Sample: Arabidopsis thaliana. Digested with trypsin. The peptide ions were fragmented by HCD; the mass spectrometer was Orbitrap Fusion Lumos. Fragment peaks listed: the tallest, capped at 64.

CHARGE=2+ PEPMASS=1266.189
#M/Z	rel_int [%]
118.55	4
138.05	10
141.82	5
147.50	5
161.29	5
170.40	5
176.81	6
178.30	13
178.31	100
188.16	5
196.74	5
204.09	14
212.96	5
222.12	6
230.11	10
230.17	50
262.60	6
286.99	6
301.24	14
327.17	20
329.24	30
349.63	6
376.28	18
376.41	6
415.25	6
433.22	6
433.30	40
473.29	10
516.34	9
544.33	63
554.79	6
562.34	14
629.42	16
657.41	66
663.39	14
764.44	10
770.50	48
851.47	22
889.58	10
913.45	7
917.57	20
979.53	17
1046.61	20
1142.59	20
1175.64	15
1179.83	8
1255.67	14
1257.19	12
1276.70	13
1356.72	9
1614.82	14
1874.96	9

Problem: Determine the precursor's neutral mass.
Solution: With 1.00728 as the proton mass, (m/z − 1.00728) × 2 = 2530.363 Da.

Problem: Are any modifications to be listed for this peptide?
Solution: Yes. On the peptide: a TMT 6/10/11-plex tag on the N-terminus and a TMT 6/10/11-plex tag on K19.

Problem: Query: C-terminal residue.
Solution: K (lysine).

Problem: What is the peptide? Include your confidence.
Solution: [+229.1629]-VSGAILFEETLYQSTTEGK[+229.1629]
Probability: 0.99

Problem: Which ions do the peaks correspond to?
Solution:
| m/z | ion |
|---|---|
| 657.41 | b5 |
| 544.33 | b4 |
| 230.17 | intact tag |
| 770.50 | b6 |
| 433.30 | y2 |
| 329.24 | b1 |
| 851.47 | y6 |
| 1142.59 | y8 |
| 1046.61 | b8 |
| 917.57 | b7 |
| 376.28 | y1 |
| 979.53 | y7 |
| 629.42 | a5 |
| 1175.64 | b9 |
| 1255.67 | y9 |
| 301.24 | a1 |
| 562.34 | y3 |
| 663.39 | y4 |
| 1614.82 | y12 |
| 1276.70 | b10 |
| 1257.19 | prec-H2O 2+ |
| 473.29 | b3 |
| 764.44 | y5 |
| 1356.72 | y10 |
| 516.34 | a4 |
| 1874.96 | y14 |

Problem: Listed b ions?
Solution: b1, b3, b4, b5, b6, b7, b8, b9 and b10.